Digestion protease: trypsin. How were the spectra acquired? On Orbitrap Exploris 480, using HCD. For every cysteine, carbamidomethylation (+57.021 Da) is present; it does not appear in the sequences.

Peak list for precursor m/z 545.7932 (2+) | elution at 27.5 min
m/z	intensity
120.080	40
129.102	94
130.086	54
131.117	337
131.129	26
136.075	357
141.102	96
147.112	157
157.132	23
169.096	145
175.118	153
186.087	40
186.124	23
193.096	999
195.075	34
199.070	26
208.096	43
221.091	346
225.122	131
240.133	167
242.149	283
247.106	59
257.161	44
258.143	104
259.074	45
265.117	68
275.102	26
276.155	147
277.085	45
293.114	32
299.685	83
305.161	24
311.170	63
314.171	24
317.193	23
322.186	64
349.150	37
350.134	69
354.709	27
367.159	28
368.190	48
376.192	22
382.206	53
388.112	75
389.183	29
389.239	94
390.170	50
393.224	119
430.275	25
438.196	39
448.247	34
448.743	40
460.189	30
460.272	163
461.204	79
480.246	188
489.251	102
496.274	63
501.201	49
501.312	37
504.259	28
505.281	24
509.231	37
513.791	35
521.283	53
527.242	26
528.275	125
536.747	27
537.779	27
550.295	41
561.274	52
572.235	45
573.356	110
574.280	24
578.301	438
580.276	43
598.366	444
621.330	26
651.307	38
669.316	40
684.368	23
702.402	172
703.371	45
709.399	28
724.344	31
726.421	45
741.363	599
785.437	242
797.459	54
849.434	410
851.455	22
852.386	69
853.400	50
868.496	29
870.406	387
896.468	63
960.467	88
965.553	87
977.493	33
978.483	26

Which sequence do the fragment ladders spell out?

Charge 2+ and m/z 545.7932 put the neutral mass of the precursor at 1089.572 Da.

Beginning at water plus a proton (19.018), read the y ions from the C-terminus:
y1 147.112: +128.094 = K
y2 276.155: +129.043 = E
y3 389.239: +113.084 = L/I
y4 460.272: +71.033 = A
y5 573.356: +113.084 = L/I
y6 702.402: +129.046 = E
y7 849.434: +147.032 = M(+15.99)
y8 977.493: +128.059 = Q
End of the y ladder to MH+: 113.09 = L/I

b ions: N-terminus first, starting mass one proton (1.007):
b2 242.149: +241.142 = a gap, perhaps L/I + Q
b3 389.183: +147.034 = M(+15.99)

matched_peptide = LQM(+15.99)ELAIEK; calculated_mass = 1089.574 Da. These steps cannot tell L from I.

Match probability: 99%
Peak assignments: 147.112 is y1+; 276.155 is y2+; 389.239 is y3+; 460.272 is y4+; 573.356 is y5+; 702.402 is y6+; 849.434 is y7+; 977.493 is y8+; 489.251 is y8++; 242.149 is b2+; 389.183 is b3+; 129.102 is y1-H2O+; 130.086 is y1-NH3+; 258.143 is y2-H2O+; 785.437 is y7-CH4SO+; 960.467 is y8-NH3+; 480.246 is y8-H2O++; 225.122 is b2-NH3+; 501.201 is b4-NH3+; 513.791 is prec-CH4SO++; 314.171 is internal-ELA; 390.170 is internal-M(+15.99)EL; 461.204 is internal-M(+15.99)ELA